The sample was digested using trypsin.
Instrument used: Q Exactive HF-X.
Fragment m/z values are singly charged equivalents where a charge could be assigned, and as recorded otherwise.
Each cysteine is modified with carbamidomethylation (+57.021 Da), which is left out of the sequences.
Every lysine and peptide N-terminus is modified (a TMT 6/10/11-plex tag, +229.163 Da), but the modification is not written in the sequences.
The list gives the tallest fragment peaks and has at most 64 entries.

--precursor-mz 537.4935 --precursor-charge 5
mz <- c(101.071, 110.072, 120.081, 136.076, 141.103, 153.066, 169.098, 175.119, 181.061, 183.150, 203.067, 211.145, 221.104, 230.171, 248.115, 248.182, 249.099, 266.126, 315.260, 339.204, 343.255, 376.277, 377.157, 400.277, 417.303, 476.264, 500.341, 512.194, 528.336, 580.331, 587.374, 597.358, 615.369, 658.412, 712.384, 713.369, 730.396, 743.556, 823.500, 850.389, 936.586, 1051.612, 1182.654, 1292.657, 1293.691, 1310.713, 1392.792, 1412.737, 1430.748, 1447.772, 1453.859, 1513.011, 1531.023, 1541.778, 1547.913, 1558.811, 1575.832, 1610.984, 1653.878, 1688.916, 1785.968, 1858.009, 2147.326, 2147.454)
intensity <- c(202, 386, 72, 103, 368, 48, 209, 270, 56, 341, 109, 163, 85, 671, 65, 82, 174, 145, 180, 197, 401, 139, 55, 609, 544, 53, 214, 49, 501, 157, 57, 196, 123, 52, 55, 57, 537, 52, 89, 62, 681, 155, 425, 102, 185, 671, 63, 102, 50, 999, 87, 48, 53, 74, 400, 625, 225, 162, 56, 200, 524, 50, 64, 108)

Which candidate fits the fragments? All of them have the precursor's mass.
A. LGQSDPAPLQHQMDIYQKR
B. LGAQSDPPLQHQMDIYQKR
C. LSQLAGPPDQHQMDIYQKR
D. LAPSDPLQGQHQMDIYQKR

A = LGQSDPAPLQHQMDIYQKR.

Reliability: 0.99
Fragment assignments:
ion	m/z
y9	1447.77
y5	936.59
intact tag	230.17
y8	1310.71
y10-NH3	1558.81
b2	400.28
b5	730.40
y12	1785.97
b3	528.34
y7	1182.65
b1	343.26
immonium H	110.07
int PA-CO	141.10
int PL-CO	183.15
y1	175.12
y10	1575.83
a3	500.34
int PA	169.10
immonium Q	101.07
y11	1688.92
int PLQ	339.20
b4-H2O	597.36
y8-NH3	1293.69
a1	315.26
int PL	211.15
y6	1051.61
int QH	266.13
b4	615.37
int SD	203.07
immonium Y	136.08
y4	823.50
b5-NH3	713.37
a4	587.37
b5-H2O	712.38
int PLQH	476.26
y9-NH3	1430.75
int HQMD	512.19